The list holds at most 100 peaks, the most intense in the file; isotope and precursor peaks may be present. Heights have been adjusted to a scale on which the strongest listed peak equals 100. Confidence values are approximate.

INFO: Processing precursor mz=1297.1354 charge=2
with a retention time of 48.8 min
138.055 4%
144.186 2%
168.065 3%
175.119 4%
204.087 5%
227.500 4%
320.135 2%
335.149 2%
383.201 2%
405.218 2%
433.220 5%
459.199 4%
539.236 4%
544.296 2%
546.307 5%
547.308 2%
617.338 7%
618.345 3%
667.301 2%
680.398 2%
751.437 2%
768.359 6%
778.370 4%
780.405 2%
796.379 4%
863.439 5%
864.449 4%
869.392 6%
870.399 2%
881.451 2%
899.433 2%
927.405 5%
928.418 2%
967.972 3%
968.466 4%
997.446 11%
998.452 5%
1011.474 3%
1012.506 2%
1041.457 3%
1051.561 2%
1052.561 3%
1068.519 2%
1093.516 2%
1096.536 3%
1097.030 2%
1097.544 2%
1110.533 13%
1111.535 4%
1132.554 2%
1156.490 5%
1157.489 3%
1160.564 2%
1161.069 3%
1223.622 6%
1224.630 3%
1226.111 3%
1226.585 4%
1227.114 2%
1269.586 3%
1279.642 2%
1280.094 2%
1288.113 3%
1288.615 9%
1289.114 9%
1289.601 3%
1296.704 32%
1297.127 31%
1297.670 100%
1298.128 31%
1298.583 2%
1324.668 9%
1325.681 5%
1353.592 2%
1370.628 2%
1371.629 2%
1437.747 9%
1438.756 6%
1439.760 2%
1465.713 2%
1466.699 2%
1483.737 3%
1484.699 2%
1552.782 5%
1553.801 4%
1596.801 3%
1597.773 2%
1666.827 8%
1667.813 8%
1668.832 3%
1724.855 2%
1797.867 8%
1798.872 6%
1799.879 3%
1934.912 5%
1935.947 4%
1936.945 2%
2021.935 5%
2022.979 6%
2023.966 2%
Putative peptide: AAMGAGISHMNDLTIIQTTQGFC(+57.02)R 90%
Formula: C108H177N33O35S3
Error: +12.2 ppm
Cleavages seen: 19 of 23
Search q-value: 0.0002
Source protein: PGM2 protein (PGM2, A6QQ11)
Protein positions: 79-102
Observed mass: 2592.256 Da
Stretches of unproven order: A1-M3, G4-A5, G21-F22
Identified fragments:
175.119  y1
335.149  y2
459.199  b6
539.236  y4
667.301  y5
768.359  y6
778.370  b9-H2O
796.379  b9
869.392  y7
870.399  y7+i
899.433  y15^2
927.405  b10
967.972  y16^2
968.466  y16^2+i
997.446  y8
998.452  y8+i
1011.474  y17^2
1041.457  b11
1093.516  y9-NH3
1096.536  y19^2
1097.030  y19^2+i
1110.533  y9
1111.535  y9+i
1156.490  b12
1157.489  b12+i
1160.564  y21^2
1161.069  y21^2+i
1223.622  y10
1224.630  y10+i
1269.586  b13
1288.113  p-H2O^2
1288.615  p-NH3^2
1289.114  p-NH3^2+i
1297.127  p^2
1324.668  y11
1325.681  y11+i
1353.592  b14-NH3
1370.628  b14
1371.629  b14+i
1437.747  y12
1438.756  y12+i
1439.760  y12+2i
1465.713  b15-H2O
1466.699  b15-NH3
1552.782  y13
1596.801  b16
1666.827  y14
1724.855  b17
1797.867  y15
1798.872  y15+i
1799.879  y15+2i
1934.912  y16
2021.935  y17

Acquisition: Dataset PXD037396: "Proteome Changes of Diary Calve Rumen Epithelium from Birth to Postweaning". Taxonomy: Bos taurus. Recorded for this sample: strain: Holstein; material: rumen epithelium. The proteins underwent trypsin digestion. Data were collected with HCD fragmentation on Q Exactive HF.